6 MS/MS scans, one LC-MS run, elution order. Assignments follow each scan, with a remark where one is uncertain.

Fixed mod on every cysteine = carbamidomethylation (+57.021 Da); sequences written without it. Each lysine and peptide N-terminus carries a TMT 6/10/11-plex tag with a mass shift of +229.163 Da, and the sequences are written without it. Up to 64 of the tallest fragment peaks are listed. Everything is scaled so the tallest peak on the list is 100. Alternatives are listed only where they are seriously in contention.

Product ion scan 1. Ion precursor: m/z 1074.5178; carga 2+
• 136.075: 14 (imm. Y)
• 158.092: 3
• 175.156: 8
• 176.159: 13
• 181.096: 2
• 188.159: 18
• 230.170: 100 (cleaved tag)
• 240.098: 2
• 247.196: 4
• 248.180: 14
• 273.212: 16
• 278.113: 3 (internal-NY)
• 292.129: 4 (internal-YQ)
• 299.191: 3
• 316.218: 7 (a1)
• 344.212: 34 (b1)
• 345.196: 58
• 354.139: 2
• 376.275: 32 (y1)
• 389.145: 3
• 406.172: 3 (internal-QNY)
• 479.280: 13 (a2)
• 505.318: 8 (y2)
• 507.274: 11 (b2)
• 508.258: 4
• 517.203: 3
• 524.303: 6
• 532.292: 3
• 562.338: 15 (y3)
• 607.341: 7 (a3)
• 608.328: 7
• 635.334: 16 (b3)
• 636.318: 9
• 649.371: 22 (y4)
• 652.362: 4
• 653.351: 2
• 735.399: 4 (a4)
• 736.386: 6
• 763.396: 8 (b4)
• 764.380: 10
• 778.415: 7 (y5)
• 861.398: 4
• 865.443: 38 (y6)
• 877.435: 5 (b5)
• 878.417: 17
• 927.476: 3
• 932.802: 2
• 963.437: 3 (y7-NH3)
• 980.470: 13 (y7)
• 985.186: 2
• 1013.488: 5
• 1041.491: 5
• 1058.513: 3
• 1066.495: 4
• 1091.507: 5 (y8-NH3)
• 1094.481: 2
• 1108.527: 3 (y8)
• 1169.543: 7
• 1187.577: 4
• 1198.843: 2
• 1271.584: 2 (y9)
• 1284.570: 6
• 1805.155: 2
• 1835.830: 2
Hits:
1. NYQQNYQN(deam)SESGEK, probability 0.98
Mods: deamidation on N8
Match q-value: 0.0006
Species: Homo sapiens
Measured neutral mass: 2147.021 Da

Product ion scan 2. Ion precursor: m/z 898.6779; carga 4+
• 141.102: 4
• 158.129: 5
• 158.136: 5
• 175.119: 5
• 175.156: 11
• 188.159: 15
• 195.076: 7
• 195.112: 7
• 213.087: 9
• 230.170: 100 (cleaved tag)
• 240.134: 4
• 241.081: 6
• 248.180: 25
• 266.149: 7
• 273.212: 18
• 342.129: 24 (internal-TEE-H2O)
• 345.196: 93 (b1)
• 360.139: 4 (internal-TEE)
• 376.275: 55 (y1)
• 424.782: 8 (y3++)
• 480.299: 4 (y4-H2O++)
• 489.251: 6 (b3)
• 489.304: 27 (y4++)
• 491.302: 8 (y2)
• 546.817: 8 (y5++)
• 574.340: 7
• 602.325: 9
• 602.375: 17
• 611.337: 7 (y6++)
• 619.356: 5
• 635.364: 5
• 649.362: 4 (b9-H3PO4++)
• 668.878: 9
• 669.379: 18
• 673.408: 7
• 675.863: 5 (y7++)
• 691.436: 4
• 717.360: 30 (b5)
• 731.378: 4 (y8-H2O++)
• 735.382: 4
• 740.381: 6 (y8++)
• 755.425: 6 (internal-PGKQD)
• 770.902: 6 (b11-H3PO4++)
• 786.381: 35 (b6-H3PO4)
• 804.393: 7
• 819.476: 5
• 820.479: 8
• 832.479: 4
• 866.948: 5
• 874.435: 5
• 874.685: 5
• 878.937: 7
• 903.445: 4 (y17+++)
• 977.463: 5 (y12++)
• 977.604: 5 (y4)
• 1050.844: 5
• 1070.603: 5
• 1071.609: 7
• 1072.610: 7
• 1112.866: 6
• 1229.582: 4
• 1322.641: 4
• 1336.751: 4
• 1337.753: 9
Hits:
1. N(deam)GSLDS(ph)PGKQDTEEDEEEDEKDK, probability 0.90
Mods: deamidation on N1 and phosphorylation on S6
Species: Homo sapiens
Measured neutral mass: 3590.682 Da

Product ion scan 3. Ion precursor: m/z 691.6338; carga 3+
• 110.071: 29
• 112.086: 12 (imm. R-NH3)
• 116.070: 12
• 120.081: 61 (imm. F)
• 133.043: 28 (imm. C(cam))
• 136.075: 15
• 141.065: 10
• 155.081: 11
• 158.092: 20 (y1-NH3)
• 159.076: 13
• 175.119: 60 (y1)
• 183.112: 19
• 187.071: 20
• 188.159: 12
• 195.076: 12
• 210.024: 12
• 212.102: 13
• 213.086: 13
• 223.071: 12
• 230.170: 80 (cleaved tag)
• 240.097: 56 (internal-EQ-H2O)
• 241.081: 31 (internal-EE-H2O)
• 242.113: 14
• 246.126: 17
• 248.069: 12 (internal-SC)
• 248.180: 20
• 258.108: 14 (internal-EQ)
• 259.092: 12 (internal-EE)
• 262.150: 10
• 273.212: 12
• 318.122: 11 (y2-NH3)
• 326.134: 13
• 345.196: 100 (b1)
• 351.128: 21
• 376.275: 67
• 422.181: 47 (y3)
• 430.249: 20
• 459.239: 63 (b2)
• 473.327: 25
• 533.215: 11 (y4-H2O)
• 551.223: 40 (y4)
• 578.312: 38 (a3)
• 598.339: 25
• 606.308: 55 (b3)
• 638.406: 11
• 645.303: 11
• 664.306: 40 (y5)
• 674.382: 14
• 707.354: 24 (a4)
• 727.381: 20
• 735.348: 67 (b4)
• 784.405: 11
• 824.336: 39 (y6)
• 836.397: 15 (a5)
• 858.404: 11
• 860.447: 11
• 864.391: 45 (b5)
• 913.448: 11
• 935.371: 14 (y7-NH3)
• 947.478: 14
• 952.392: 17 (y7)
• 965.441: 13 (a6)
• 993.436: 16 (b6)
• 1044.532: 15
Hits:
1. N(deam)NFEEEQQCLESCR, probability 0.98
Mods: deamidation on N1
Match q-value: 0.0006
Species: Homo sapiens
Measured neutral mass: 2071.880 Da

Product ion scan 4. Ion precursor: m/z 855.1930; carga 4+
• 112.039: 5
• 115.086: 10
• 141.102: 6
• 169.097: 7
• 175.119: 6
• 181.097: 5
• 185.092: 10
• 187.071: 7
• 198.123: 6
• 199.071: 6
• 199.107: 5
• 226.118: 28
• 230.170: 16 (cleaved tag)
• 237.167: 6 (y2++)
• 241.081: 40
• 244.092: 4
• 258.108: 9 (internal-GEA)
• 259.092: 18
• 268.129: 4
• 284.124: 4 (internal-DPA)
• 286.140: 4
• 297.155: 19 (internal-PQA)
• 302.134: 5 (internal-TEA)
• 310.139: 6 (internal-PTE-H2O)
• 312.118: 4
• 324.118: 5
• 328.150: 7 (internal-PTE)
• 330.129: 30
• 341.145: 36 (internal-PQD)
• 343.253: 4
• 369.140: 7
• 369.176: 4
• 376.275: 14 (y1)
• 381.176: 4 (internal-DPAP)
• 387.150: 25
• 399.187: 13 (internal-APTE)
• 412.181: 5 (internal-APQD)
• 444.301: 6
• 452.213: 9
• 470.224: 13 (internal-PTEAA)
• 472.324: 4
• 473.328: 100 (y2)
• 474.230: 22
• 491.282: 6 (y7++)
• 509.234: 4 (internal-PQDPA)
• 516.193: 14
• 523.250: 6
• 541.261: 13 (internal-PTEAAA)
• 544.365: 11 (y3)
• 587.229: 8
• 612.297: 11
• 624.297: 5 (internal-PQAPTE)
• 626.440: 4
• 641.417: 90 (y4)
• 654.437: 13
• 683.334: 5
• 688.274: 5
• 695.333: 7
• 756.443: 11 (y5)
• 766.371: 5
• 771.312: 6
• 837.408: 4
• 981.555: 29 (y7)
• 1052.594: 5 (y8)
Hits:
1. AGEAT(ph)TTTTTTLPQAPTEAAAAAPQDPAPK, probability 0.15
2. AGEATT(ph)TTTTTLPQAPTEAAAAAPQDPAPK, probability 0.10
3. AGEATTT(ph)TTTTLPQAPTEAAAAAPQDPAPK, probability 0.10
4. AGEATTTT(ph)TTTLPQAPTEAAAAAPQDPAPK, probability 0.05
The site of the modification is ambiguous.
Measured neutral mass: 3416.743 Da

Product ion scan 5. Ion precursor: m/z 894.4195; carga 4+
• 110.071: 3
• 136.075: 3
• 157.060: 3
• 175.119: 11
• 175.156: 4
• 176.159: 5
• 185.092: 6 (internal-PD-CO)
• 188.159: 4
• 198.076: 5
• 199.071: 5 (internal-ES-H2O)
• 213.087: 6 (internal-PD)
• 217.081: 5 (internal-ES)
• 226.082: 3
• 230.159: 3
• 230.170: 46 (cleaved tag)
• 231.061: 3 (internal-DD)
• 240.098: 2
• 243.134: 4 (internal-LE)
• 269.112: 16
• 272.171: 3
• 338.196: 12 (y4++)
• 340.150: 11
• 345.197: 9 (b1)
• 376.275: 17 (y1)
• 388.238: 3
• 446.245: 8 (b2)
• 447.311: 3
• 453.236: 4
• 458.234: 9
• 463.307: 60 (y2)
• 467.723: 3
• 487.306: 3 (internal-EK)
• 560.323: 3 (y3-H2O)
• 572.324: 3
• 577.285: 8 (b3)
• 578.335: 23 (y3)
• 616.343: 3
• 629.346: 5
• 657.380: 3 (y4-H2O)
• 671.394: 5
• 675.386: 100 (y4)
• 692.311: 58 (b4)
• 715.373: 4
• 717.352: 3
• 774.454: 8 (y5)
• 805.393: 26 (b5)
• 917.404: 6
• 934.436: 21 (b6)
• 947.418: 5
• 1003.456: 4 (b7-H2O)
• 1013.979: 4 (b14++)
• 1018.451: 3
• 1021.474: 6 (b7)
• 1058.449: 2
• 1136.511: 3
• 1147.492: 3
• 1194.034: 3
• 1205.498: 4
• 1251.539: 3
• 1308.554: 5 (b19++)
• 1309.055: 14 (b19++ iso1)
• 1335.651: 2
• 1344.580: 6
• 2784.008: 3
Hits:
1. DTMDLESSSSEEEKEDDDDALVPDSK via the M+1 peak, probability 0.90
Mods: only the fixed ones
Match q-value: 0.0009
Species: Homo sapiens
Measured neutral mass: 3573.649 Da (M+1 peak)

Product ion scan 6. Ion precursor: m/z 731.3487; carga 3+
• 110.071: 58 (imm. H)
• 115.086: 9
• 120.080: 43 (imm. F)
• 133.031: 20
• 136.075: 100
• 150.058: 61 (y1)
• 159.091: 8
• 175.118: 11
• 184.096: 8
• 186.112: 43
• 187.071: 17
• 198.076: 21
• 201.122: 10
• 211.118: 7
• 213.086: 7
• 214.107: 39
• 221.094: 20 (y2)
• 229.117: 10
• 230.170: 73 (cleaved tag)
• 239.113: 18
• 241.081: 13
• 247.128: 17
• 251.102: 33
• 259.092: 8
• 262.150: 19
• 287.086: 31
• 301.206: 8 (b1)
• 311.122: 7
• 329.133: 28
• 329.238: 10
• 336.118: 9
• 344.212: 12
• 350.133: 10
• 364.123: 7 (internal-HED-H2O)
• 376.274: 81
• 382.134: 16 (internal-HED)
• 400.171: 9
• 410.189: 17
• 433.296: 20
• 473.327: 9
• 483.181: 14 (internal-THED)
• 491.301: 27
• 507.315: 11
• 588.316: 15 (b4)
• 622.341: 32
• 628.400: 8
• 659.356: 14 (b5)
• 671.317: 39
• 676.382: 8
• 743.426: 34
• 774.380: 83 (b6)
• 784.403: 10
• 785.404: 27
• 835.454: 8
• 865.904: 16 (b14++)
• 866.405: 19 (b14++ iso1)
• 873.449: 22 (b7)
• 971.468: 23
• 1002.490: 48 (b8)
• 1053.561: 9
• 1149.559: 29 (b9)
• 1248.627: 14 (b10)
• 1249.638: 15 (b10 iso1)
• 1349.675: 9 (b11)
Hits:
1. ATGEADVEFVTHEDAVAAM, probability 0.99
Mods: only the fixed ones
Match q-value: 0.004
Species: Homo sapiens
Measured neutral mass: 2191.024 Da

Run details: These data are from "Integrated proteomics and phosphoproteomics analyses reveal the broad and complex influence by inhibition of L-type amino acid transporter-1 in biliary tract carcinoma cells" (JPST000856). Source organism: Homo sapiens. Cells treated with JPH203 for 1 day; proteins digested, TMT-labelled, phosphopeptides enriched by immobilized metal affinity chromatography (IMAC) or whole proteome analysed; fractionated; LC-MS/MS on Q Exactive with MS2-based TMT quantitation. Conditions of this sample: strain: KKU-213; material: biliary tract cancer cells; extract: whole proteome. The digesting enzyme was trypsin. Acquired on Q Exactive.